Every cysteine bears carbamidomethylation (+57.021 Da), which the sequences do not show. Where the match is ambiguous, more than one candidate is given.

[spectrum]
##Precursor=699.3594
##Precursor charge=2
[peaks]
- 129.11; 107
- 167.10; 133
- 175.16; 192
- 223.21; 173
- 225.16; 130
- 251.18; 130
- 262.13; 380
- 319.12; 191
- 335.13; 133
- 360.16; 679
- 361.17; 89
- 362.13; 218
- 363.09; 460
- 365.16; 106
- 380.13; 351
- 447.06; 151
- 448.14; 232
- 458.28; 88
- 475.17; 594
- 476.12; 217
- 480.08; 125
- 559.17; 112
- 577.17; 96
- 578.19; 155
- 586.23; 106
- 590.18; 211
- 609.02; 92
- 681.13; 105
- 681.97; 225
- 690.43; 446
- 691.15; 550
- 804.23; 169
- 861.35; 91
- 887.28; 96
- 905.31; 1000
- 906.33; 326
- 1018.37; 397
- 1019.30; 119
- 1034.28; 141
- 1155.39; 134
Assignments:
- 175.16: y1 +R
- 360.16: y3 +KG
- 475.17: y4 +D
- 590.18: y5 +N[Deamidated]
- 691.15: y6 +T
- 804.23: y7 +I
- 905.31: y8 +T
- 1018.37: y9 +I
- 1155.39: y10 +H
- 578.19: y10(2+)
- 380.13: b3 +QNH
- 887.28: y8-18
- 225.16: b2-18
- 362.13: b3-18
- 363.09: b3-17
- 577.17: b5-17
- 690.43: precursor-18(2+)
- 361.17: y3 iso1
- 906.33: y8 iso1
- 1019.30: y9 iso1
Ranking:
#1 QNHITITN[Deamidated]DKGR	very strong, 99%
Modified residues: deamidation on N8
Elemental formula: C57H96N20O21
Calculated mass: 1396.7059 Da
Precursor error: -1.2 ppm
Cleavages seen: 9 of 11
Residues the ladder does not order: Q1-N2, K10-G11

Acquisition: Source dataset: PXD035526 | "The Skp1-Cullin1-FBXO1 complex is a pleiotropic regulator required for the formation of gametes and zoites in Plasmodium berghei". Taxonomy: Plasmodium berghei anka. Conditions of this sample: strain: ANKA; extract: anti-HA co-immunoprecipitation. MS2 resolution: low (0.5 m/z tolerance).